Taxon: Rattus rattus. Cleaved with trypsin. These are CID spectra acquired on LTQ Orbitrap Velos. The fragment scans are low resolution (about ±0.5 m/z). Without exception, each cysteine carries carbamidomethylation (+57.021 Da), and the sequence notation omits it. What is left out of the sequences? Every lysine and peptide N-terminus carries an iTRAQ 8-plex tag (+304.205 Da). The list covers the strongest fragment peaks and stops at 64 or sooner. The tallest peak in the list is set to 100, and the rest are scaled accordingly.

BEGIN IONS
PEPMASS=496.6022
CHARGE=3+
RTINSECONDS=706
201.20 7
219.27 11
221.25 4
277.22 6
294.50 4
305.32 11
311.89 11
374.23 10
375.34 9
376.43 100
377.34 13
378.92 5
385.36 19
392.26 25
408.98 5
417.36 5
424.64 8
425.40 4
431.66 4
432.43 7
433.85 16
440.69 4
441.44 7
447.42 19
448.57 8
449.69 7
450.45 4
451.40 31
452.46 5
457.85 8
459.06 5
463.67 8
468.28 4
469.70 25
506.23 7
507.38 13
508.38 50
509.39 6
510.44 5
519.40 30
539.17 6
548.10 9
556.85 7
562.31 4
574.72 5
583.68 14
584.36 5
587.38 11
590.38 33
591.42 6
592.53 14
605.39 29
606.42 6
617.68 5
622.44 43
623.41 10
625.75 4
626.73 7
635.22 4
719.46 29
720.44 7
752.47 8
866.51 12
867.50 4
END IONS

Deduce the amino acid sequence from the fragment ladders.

For precursor m/z 496.6022 and charge 3+: neutral mass 1486.785 Da.

y ladder, read from the C-terminal end, beginning with water plus a proton (19.018):
y1 451.40: +432.38 = K(+304.21)
y2 508.38: +56.98 = G
y3 622.44: +114.06 = N
Remaining mass between the last y ion and MH+: 865.35 = a gap that could be E + K(+304.21), after taking off the terminal +304.21

Beginning at a proton (1.007), read the b ions from the N-terminus:
b1 376.43: +375.42 = A with the terminal +304.21
b3 590.38: +213.95 = a gap that could be D + V, or L/I + T
b4 719.46: +129.08 = E
b5 866.51: +147.05 = perhaps F, or M(+15.99)
From the last b ion to the whole peptide (MH+, less water): 603.27 = unidentified residues

Reading, N- to C-terminus: A[213.95]E[147.05]NGK (unresolved stretches are given as masses).

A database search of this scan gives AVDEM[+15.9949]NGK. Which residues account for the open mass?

213.95: VD, 214.095 by calculation
147.05: M[+15.9949], 147.035 by calculation
Calculated mass 1486.791 Da; observed 1486.785 Da.

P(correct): 99%
Interpreted peaks: 376.43: b1, 508.38: y2, 622.44: y3, 590.38: b3, 451.40: y1, 519.40: b7^2+, 605.39: y3-NH3, 719.46: b4, 447.42: a2, 385.36: y4^2+, 433.85: b5^2+, 507.38: y6^2+, 377.34: b1 13C, 866.51: b5, 311.89: y3^2+, 623.41: y3 13C, 752.47: y4-NH3, 556.85: y7^2+, 720.44: b4 13C, 591.42: b3 13C, 509.39: y2 13C, 606.42: y3-NH3 13C, 452.46: y1 13C, 867.50: b5 13C